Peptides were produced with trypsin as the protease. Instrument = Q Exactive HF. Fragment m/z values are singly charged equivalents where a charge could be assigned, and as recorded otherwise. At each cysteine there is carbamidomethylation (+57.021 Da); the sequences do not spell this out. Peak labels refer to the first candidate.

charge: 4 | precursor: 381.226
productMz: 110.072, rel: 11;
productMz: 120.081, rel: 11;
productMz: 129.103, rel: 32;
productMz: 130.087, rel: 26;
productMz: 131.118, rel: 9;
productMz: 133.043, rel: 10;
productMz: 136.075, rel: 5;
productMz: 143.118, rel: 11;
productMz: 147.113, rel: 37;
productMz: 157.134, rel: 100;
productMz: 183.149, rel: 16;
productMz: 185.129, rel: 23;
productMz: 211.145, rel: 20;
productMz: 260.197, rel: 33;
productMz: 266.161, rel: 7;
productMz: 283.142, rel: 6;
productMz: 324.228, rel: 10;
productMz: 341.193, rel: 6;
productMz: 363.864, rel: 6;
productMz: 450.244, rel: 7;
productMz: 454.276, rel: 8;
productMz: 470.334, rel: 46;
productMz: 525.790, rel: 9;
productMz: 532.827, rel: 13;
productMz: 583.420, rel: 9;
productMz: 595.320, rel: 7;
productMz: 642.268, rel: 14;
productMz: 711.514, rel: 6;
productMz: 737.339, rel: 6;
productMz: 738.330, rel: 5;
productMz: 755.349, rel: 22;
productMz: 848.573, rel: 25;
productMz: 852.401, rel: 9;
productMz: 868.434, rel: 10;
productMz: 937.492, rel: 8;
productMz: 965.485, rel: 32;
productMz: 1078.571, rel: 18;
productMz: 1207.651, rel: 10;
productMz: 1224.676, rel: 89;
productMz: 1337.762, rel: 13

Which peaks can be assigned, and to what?
110.072 (immonium H); 129.103 (y1-H2O); 130.087 (y1-NH3); 133.043 (immonium C(cam)); 147.113 (y1); 157.134 (a2); 183.149 (internal IP-CO); 185.129 (b2); 211.145 (internal IP); 260.197 (y2); 266.161 (internal HK); 324.228 (internal IPL); 470.334 (y4); 532.827 (y9²⁺); 583.420 (y5); 711.514 (y6); 848.573 (y7); 1207.651 (y10-NH3); 1224.676 (y10); 1337.762 (y11)

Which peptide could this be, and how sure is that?
1. IALCSEHKIPLIK	99%

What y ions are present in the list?
y1, y2, y4, y5, y6, y7, y9, y10 and y11.

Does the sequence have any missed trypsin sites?
Number missed: 1, directly after K8.

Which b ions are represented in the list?
b2.

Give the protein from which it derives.
40S ribosomal protein S12 (BJF96_g9969, A0A2J8D1Z1), residues 82 to 94.